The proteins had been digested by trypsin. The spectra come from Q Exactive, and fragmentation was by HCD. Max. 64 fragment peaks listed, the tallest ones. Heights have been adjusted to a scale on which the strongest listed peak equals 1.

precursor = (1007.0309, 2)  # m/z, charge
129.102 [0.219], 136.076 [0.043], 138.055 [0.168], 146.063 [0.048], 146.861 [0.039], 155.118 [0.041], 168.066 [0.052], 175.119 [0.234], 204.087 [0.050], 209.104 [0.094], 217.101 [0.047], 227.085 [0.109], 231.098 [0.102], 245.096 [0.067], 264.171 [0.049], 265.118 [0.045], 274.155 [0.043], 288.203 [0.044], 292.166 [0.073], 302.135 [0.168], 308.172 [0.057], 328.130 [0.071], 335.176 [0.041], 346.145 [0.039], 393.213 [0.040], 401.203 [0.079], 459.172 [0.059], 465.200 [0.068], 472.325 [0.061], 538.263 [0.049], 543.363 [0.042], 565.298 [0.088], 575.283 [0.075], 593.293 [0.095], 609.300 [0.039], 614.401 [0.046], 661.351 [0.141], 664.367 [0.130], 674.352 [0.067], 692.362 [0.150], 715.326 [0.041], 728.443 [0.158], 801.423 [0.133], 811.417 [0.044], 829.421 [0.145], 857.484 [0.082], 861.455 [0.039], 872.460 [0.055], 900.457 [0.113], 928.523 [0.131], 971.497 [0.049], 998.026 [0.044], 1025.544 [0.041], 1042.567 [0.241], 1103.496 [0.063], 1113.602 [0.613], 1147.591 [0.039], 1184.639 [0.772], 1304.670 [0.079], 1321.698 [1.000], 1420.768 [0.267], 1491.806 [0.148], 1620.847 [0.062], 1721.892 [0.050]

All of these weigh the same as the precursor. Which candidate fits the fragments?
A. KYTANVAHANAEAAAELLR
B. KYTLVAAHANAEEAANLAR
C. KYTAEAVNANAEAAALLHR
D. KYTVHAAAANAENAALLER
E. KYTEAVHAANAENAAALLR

Candidate E.

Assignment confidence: 99%
Fragment matches:
| m/z | ion |
|---|---|
| 175.12 | y1 |
| 288.20 | y2 |
| 472.33 | y4 |
| 543.36 | y5 |
| 614.40 | y6 |
| 728.44 | y7 |
| 857.48 | y8 |
| 928.52 | y9 |
| 1042.57 | y10 |
| 1113.60 | y11 |
| 1184.64 | y12 |
| 1321.70 | y13 |
| 661.35 | y13++ |
| 1420.77 | y14 |
| 1491.81 | y15 |
| 1620.85 | y16 |
| 1721.89 | y17 |
| 861.46 | y17++ |
| 292.17 | b2 |
| 393.21 | b3 |
| 593.29 | b5 |
| 692.36 | b6 |
| 829.42 | b7 |
| 900.46 | b8 |
| 971.50 | b9 |
| 1025.54 | y10-NH3 |
| 1304.67 | y13-NH3 |
| 274.16 | b2-H2O |
| 575.28 | b5-H2O |
| 674.35 | b6-H2O |
| 811.42 | b7-H2O |
| 264.17 | a2 |
| 565.30 | a5 |
| 664.37 | a6 |
| 801.42 | a7 |
| 872.46 | a8 |
| 998.03 | precursor-H2O++ |
| 209.10 | int HA |
| 231.10 | int TE |
| 265.12 | int YT |
| 302.14 | int TEA |
| 308.17 | int AVH |
| 401.20 | int TEAV |
| 465.20 | int YTEA |
| 136.08 | imm Y |